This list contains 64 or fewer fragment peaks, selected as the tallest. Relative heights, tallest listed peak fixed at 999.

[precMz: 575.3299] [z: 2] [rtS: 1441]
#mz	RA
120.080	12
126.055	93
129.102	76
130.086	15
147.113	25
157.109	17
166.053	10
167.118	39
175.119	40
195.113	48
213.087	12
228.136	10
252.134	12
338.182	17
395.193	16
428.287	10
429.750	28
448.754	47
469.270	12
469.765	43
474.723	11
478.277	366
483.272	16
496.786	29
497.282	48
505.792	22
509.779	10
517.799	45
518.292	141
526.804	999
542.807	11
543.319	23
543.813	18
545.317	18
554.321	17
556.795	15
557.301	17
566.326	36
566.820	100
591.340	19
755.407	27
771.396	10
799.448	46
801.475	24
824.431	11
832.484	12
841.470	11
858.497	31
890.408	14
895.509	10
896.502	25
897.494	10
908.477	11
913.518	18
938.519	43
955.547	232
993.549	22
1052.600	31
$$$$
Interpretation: PPPGPLPRYR
ID confidence: firm
Formula: C54H84N16O12 | Mass error: -0.2 ppm | Cleavages seen: 7 of 9 | Neutral mass: 1148.645 Da
Peak identities:
- y9^2, 526.804
- y8^2, 478.277
- y8, 955.547
- y9-NH3^2, 518.292
- parent-NH3^2, 566.820
- b2, 195.113
- y8-NH3^2, 469.765
- y8-NH3, 938.519
- y1, 175.119
- a2, 167.118
- parent-H2O^2, 566.326
- y9, 1052.600
- y7, 858.497
- y7^2, 429.750
- y6, 801.475
- y4, 591.340
- y1-H2O, 157.109
- y2, 338.182
- int. PPG, 252.134
- y7-NH3, 841.470

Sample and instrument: Sample conditions: run type: standard. Dissociation method: HCD. Sample: chemically synthesised peptides.